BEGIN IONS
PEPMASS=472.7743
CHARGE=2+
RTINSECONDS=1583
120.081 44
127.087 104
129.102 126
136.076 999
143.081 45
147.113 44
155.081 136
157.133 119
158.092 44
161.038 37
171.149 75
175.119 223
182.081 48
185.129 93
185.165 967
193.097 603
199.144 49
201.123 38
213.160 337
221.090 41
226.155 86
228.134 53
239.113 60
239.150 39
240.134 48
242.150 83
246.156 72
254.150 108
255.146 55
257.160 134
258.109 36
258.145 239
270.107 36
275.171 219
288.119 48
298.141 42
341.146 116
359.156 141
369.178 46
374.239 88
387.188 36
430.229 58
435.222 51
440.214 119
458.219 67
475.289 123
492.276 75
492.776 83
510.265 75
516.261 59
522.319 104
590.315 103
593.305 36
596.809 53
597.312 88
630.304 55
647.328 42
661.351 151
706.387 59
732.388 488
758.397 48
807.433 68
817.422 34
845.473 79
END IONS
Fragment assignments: y1+ (147.113), y2+ (275.171), y3+ (374.239), y4+ (475.289), y5+ (590.315), y6+ (661.351), y7+ (732.388), y8+ (845.473), b2+ (213.160), y1-H2O+ (129.102), y2-H2O+ (257.160), y2-NH3+ (258.145), a2+ (185.165), int. AAD (258.109), int. ADT-H2O (270.107), int. ADT (288.119), int. AADT (359.156), int. ADTV (387.188)
Best candidate: VLAADTVQK, 99%
Mods: none
Mass error: +0.2 ppm
Backbone bonds with an ion: 8 of 8
Source protein: Transketolase (PTSG_02446, F2U283)
Location: 24-32
Organism: Salpingoeca rosetta
Measured neutral mass: 943.534 Da
Stretches of unproven order: none

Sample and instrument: Digestion enzyme: trypsin.